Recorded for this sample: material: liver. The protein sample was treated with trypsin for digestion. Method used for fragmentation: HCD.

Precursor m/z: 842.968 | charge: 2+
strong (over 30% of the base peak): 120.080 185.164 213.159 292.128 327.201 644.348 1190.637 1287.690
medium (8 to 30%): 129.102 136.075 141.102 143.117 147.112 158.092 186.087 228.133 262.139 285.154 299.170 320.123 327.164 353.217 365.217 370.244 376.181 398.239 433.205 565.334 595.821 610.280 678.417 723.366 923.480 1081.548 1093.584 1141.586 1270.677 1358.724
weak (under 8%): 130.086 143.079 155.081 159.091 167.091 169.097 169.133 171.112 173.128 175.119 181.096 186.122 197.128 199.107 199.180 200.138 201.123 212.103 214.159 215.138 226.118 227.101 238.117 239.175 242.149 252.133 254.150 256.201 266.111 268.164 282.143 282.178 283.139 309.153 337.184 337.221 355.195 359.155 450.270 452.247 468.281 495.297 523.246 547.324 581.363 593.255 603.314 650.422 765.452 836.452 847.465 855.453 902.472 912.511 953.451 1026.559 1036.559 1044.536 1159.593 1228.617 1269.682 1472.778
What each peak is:
- 120.08: imm(F)
- 129.10: y1-H2O
- 130.09: y1-NH3
- 141.10: internal-AP-CO
- 143.12: internal-GI-CO
- 147.11: y1
- 155.08: internal-PG
- 158.09: internal-NA-CO
- 169.10: internal-AP
- 171.11: internal-GI
- 173.13: internal-IS-CO
- 185.16: a2
- 186.09: internal-NA
- 200.14: internal-LN-CO
- 201.12: internal-IS
- 213.16: b2
- 228.13: internal-LN
- 252.13: internal-PPG
- 262.14: y2
- 268.16: internal-PGI
- 283.14: internal-NAP
- 299.17: internal-LNA
- 327.20: b3
- 355.20: internal-PGIS
- 359.16: y3-NH3
- 365.22: internal-PPGI
- 370.24: a4
- 376.18: y3
- 398.24: b4
- 452.25: internal-PPGIS
- 468.28: internal-PGISL
- 523.25: y4
- 565.33: internal-PPGISL
- 581.36: internal-PGISLI
- 593.26: y5-NH3
- 595.82: y11 2+
- 610.28: y5
- 644.35: y12 2+
- 723.37: y6
- 836.45: y7
- 923.48: y8
- 1036.56: y9
- 1093.58: y10
- 1190.64: y11
- 1269.68: y12-H2O
- 1270.68: y12-H2O iso1
- 1287.69: y12
- 1358.72: y13
- 1472.78: y14
Best hit: VLNAPPGISLISFNDK
Confidence: high, 99%
Modified residues: none
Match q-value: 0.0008